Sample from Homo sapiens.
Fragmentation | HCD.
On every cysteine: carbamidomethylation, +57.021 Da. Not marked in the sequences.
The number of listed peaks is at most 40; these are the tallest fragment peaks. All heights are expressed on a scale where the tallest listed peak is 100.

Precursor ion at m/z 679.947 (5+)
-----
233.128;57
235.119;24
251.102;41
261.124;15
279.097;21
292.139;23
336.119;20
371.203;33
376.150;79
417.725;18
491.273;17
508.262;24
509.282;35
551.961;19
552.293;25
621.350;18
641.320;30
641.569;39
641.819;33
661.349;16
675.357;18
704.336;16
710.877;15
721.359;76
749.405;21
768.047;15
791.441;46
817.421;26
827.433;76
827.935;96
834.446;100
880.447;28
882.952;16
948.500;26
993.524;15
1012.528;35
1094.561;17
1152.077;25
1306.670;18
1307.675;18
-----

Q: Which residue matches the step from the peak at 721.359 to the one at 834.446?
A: A residue mass of 113.084, that of leucine or isoleucine (L/I), matches the observed gap of 113.087.

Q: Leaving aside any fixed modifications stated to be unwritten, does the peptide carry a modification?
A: Yes, the peptide has carbamylation on the N-terminus.

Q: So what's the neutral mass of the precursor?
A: The expression (m/z − 1.00728) × 5 evaluates to 3394.699 Da.

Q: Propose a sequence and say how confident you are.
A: (carb)-KHSLPDLPYDYGALEPHINAQIMQLHHSK 0.99

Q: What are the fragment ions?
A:
| m/z | ion |
|---|---|
| 233.128 | internal PY-CO |
| 235.119 | internal PH |
| 251.102 | internal YD-CO |
| 261.124 | internal PY |
| 279.097 | internal YD |
| 292.139 | b2-NH3 |
| 336.119 | internal DYG |
| 371.203 | y3 |
| 376.150 | internal PYD |
| 417.725 | b7(2+) |
| 491.273 | b4-H2O |
| 508.262 | y4 |
| 509.282 | b4 |
| 551.961 | y14(3+) |
| 552.293 | y9-H2O(2+) |
| 621.350 | y5 |
| 675.357 | y18(3+) |
| 704.336 | b6-NH3 |
| 721.359 | b6 |
| 749.405 | y6 |
| 768.047 | y20(3+) |
| 817.421 | b7-NH3 |
| 827.433 | y14(2+) |
| 827.935 | y14(2+)+i |
| 834.446 | b7 |
| 880.447 | y7 |
| 882.952 | y15-H2O(2+) |
| 948.500 | y16(2+) |
| 993.524 | y8 |
| 1012.528 | y18(2+) |
| 1094.561 | b9 |
| 1306.670 | y11 |
| 1307.675 | y11+i |